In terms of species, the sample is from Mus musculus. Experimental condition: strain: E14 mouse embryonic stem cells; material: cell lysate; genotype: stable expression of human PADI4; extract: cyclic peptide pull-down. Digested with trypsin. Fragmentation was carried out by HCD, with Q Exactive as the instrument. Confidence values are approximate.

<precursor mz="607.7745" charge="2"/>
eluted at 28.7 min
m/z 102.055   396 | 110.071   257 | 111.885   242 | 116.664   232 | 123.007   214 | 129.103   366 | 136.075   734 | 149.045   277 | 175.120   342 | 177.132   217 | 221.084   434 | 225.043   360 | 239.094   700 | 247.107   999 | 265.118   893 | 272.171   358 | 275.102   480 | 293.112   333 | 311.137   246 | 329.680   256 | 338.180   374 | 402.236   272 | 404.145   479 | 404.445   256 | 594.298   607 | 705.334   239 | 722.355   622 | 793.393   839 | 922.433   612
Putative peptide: EYEAQQQYR [99%]
Chemical formula: C52H75N15O19; Precursor mass error: -1.6 ppm; Share of listed intensity explained: 55%; Bond coverage: 6 of 8; Taxon: Mus musculus; Observed mass: 1213.534 Da; Residues whose order the peaks leave open: E1-Y2
Assigned peaks: 265.118 is a2, 793.393 is y6, 136.075 is Y immonium, 722.355 is y5, 922.433 is y7, 594.298 is y4, 275.102 is b2-H2O, 404.145 is b3-H2O, 102.055 is a1, 338.180 is y2, 175.120 is y1, 293.112 is b2, 705.334 is y5-NH3